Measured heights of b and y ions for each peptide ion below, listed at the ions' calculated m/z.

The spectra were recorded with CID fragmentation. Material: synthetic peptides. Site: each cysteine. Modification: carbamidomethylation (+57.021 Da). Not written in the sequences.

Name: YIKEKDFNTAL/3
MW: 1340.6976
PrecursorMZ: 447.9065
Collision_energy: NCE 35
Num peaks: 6
132.10 3 y1
277.15 2 b2
389.21 2 b6++
404.71 8 y7++
570.29 11 b9++
605.81 100 b10++

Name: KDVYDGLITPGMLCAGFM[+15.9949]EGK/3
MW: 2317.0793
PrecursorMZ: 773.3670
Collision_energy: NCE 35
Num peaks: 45
311.15 2 b5++
333.18 4 y3
452.74 7 b8++
458.19 11 y8++
480.21 13 y4
503.27 13 b9++
506.26 7 b4
514.73 9 y9++
551.79 4 b10++
580.30 9 b11++
608.76 7 y11++
621.29 9 b5
627.28 24 y5
645.82 17 b12++
657.29 100 y12++
678.31 7 b6
684.30 54 y6
702.37 50 b13++
707.81 65 y13++
755.34 85 y7
764.35 30 y14++
782.38 9 b14++
791.39 20 b7
817.90 54 b15++
846.41 26 b16++
849.41 9 y16++
904.48 37 b8
906.92 4 y17++
915.37 50 y8
919.94 17 b17++
988.45 9 y18++
993.46 30 b18++
1005.53 72 b9
1028.45 22 y9
1037.99 7 y19++
1057.98 50 b19++
1086.49 22 b20++
1095.50 4 y20++
1102.58 2 b10
1159.60 7 b11
1216.52 2 y11
1290.64 9 b12
1313.57 13 y12
1403.72 4 b13
1414.62 2 y13

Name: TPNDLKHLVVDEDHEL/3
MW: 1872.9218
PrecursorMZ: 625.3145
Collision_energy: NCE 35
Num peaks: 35
199.11 4 b2
261.14 2 y2
313.15 1 b3
379.15 2 y6++
398.20 7 y3
403.71 3 b7++
428.18 10 b4
460.25 31 b8++
478.22 8 y8++
509.79 100 b9++
513.23 10 y4
534.76 4 y9++
541.26 8 b5
559.32 98 b10++
603.29 19 y10++
616.84 20 b11++
642.27 9 y5
667.34 6 y11++
669.36 6 b6
681.36 10 b12++
723.88 11 y12++
738.87 13 b13++
757.30 30 y6
781.40 12 y13++
806.42 3 b7
807.40 32 b14++
838.42 38 y14++
856.37 75 y7
871.92 7 b15++
886.94 7 y15++
919.50 6 b8
955.44 28 y8
1018.57 3 b9
1068.52 5 y9
1205.58 1 y10

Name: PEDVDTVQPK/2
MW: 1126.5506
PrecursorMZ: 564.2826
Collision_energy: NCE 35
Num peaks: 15
227.10 25 b2
244.17 31 y2
342.13 30 b3
372.22 8 y3
441.20 22 b4
471.29 8 y4
556.22 39 b5
572.34 25 y5
657.27 3 b6
687.37 58 y6
756.34 6 b7
786.44 25 y7
884.40 22 b8
901.46 100 y8
1030.51 19 y9

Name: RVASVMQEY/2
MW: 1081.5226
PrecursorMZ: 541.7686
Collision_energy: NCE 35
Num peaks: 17
182.08 25 y1
256.18 2 b2
311.12 15 y2
322.68 3 b6++
327.21 12 b3
386.71 10 b7++
414.25 6 b4
439.18 17 y3
451.23 100 b8++
513.31 45 b5
570.22 23 y4
644.35 42 b6
669.29 5 y5
756.32 6 y6
772.41 61 b7
827.36 2 y7
901.46 67 b8

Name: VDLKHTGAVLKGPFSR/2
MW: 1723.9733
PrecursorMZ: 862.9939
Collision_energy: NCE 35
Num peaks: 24
506.27 4 y4
563.29 23 y5
593.34 1 b5
635.36 23 y12++
691.39 10 y6
694.39 6 b6
699.40 9 y13++
732.42 2 b14++
751.41 2 b7
755.95 100 y14++
775.94 1 b15++
804.47 18 y7
813.46 4 y15++
822.45 5 b8
903.54 10 y8
921.52 7 b9
974.58 4 y9
1031.60 25 y10
1034.60 9 b10
1132.65 31 y11
1162.69 12 b11
1219.72 1 b12
1269.71 34 y12
1550.87 5 b15

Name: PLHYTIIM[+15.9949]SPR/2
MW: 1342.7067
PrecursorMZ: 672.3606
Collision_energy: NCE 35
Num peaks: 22
272.17 3 y2
348.20 13 b3
359.20 8 y3
366.71 3 y6++
493.26 2 b8++
498.76 2 y8++
506.24 12 y4
511.27 12 b4
567.29 100 y9++
585.30 1 b10++
612.31 10 b5
619.32 28 y5
623.83 9 y10++
725.40 14 b6
732.41 18 y6
833.45 52 y7
838.48 7 b7
985.52 11 b8
996.52 55 y8
1072.55 4 b9
1133.58 7 y9
1169.60 2 b10

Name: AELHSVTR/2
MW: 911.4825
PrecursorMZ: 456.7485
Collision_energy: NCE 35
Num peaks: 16
175.12 7 y1
201.09 23 b2
269.63 1 b5++
276.17 8 y2
300.17 55 y5++
314.17 4 b3
356.71 100 y6++
375.24 12 y3
421.23 9 y7++
451.23 10 b4
462.27 51 y4
538.26 5 b5
599.33 56 y5
637.33 3 b6
712.41 25 y6
738.38 3 b7

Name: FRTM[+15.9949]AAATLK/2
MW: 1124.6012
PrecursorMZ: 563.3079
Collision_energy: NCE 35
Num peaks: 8
260.20 29 y2
361.24 14 y3
433.71 14 b8++
694.33 14 b6
765.37 43 b7
822.44 29 y8
866.42 71 b8
979.50 100 b9

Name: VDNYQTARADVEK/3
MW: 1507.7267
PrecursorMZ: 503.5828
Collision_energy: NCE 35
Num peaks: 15
215.10 12 b2
329.15 3 b3
359.20 2 y6++
375.22 4 y3
394.72 4 y7++
445.24 13 y8++
474.73 2 b8++
492.21 61 b4
509.27 7 y9++
561.29 2 y5
567.76 3 b10++
590.80 31 y10++
647.82 100 y11++
681.82 2 b12++
705.34 66 y12++

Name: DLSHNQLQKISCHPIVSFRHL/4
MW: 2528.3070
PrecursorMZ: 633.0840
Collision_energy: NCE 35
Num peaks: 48
229.12 3 b2
269.16 2 y2
316.15 2 b3
330.18 1 y5++
379.72 3 y6++
404.70 2 b7++
425.26 3 y3
436.26 2 y7++
453.21 3 b4
468.73 2 b8++
475.57 2 b12+++
484.79 37 y8++
489.26 2 y12+++
521.26 9 b13+++
531.96 5 y13+++
532.78 2 b9++
553.32 8 y9++
567.25 8 b5
572.33 9 y4
574.65 3 y14+++
589.32 14 b10++
591.30 19 b15+++
612.34 6 y15+++
624.32 17 b16+++
653.34 4 b17+++
655.03 4 y16+++
659.36 26 y5
676.85 13 y11++
693.04 20 y17+++
695.31 7 b6
702.36 3 b18+++
712.85 1 b12++
733.39 27 y12++
738.73 26 y18+++
754.39 11 b19+++
758.43 59 y6
767.74 100 y19+++
781.38 64 b13++
797.44 16 y13++
800.08 7 b20+++
808.39 7 b7
861.47 5 y14++
871.51 5 y7
918.01 1 y15++
936.45 10 b8
968.57 14 y8
1039.06 3 y17++
1064.55 2 b9

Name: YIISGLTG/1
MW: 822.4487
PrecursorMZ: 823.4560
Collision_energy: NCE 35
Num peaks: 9
277.15 2 b2
290.17 1 y3
390.24 3 b3
434.22 12 y5
477.27 7 b4
534.29 43 b5
547.31 17 y6
647.38 100 b6
748.42 74 b7